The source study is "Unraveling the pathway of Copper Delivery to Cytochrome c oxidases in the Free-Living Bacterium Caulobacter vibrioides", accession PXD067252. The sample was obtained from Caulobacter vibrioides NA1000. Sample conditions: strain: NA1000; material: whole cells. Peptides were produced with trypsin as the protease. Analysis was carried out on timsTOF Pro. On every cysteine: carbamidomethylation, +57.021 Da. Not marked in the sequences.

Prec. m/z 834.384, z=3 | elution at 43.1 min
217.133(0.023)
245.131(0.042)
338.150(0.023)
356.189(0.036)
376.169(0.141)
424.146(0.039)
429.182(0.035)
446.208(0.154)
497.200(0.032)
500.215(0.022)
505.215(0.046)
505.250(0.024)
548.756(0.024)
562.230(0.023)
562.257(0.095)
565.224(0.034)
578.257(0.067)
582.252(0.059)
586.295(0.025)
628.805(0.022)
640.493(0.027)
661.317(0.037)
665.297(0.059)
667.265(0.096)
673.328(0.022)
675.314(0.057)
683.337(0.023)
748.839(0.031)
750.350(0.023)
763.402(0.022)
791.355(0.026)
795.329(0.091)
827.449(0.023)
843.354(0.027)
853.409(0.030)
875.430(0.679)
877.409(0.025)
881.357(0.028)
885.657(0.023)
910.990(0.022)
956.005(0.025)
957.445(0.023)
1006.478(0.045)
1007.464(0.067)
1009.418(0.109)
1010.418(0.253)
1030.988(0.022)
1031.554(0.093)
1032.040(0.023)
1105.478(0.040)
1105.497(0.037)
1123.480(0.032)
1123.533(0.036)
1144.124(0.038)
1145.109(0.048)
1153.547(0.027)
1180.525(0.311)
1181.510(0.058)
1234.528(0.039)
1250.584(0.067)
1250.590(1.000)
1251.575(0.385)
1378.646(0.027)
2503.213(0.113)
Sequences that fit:
  DPNNPEQTNIGAPFMPLSMGDAGK [98%]
Share of listed intensity explained: 66%
What each peak is: 217.13 internal-PF-CO; 245.13 internal-PF; 376.17 internal-PFM; 424.15 b4-NH3; 578.26 y6; 661.32 y13^2; 665.30 y7; 667.27 b6; 683.34 internal-PEQTNI; 795.33 b7; 875.43 y9; 1006.48 y10; 1010.42 b9; 1030.99 y20^2; 1105.50 b10-H2O; 1123.48 b10; 1153.55 y11; 1180.53 b11; 1234.53 b12-NH3; 1250.59 y12; 1251.58 b12; 1378.65 y14